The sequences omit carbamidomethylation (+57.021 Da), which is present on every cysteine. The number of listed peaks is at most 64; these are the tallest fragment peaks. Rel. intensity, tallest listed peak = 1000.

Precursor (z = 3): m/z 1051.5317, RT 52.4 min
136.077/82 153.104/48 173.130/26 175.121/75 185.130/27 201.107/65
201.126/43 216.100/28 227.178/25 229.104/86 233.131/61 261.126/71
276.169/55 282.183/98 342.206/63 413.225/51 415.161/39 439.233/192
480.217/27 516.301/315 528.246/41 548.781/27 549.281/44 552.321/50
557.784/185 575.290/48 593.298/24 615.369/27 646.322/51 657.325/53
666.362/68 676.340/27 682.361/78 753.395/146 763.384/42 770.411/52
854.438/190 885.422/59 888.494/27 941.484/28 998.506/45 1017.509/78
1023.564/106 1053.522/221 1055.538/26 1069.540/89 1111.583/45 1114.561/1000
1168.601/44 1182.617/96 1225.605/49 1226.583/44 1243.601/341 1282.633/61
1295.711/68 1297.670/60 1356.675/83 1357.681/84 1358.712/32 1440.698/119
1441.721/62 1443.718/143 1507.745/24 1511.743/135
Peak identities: y1 +R (175.121), y2 +T (276.169), y3 +Y (439.233), y4 +I (552.321), y5 +N (666.362), y6 +S (753.395), y7 +T (854.438), y8 +Y (1017.509), y9 +P (1114.561), y9^2+ (557.784), y10 +E (1243.601), y11 +I (1356.675), y12 +S (1443.718), b2 +IA (185.130), b3 +P (282.183), b4 +M (413.225), b7 +PTA (682.361), b10 +STA (941.484), b11 +Q (1069.540), b12 +I (1182.617), b13 +L (1295.711), y9-H2O^2+ (548.781), y10-H2O (1225.605), y10-NH3 (1226.583), y28-NH3^2+ (1511.743), int. SI-CO (173.130), int. PM-CO (201.107), int. SI (201.126), int. IL (227.178), int. PM (229.104), int. PY-CO (233.131), int. PY (261.126), int. GNNE (415.161), int. PYTSNI (676.340), Imm-Y (136.077), y11 iso1 (1357.681)
Proposed peptides: {"IAPMPTASTAQILGNNESIEPYTSNIYTR": "99%"}
Mods: none
Molecular formula: C137H218N36O47S
Monoisotopic mass: 3151.5496 Da
Error: +7.5 ppm
Intensity explained: 69%
Source protein: Ribonucleoside-diphosphate reductase large subunit (RRM1, P23921)
Residues: 599-627
Precursor neutral mass: 3151.573 Da

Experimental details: Species: Homo sapiens. Ion dissociation was performed by HCD.